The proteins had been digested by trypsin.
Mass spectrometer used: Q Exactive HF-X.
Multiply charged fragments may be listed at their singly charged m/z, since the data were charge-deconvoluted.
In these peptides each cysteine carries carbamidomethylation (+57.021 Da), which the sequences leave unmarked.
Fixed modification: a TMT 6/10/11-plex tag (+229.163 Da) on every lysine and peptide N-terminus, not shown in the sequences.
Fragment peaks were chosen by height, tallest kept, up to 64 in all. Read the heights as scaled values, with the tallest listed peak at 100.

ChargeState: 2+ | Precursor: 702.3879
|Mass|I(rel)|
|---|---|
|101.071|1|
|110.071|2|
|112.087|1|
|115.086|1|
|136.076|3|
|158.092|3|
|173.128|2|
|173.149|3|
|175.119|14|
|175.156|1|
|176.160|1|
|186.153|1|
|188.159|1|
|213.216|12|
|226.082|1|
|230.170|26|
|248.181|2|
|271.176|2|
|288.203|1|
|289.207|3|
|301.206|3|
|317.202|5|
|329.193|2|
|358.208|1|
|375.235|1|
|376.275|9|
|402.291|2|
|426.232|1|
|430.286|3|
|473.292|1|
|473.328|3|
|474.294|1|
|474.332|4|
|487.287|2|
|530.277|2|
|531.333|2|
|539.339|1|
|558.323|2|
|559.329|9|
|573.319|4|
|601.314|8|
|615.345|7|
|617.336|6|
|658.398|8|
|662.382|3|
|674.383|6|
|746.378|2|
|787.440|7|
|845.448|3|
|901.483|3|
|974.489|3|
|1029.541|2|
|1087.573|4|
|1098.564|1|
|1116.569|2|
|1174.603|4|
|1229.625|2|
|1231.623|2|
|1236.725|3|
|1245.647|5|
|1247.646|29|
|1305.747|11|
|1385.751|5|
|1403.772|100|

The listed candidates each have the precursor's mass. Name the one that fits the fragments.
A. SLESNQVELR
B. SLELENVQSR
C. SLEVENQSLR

C; SLEVENQSLR.

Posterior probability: 99%
Matched peaks:
y1	175.119
y2	288.203
y3	375.235
y5	617.336
y6	746.378
y7	845.448
y8	974.489
y9	1087.573
b1	317.202
b2	430.286
b3	559.329
b4	658.398
b5	787.440
b6	901.483
b7	1029.541
b8	1116.569
y1-17	158.092
y2-17	271.176
y3-17	358.208
b8-18	1098.564
a1	289.207
a2	402.291
a3	531.333
precursor	1403.772
immonium Q	101.071
immonium R-17	112.087
cleaved tag	230.170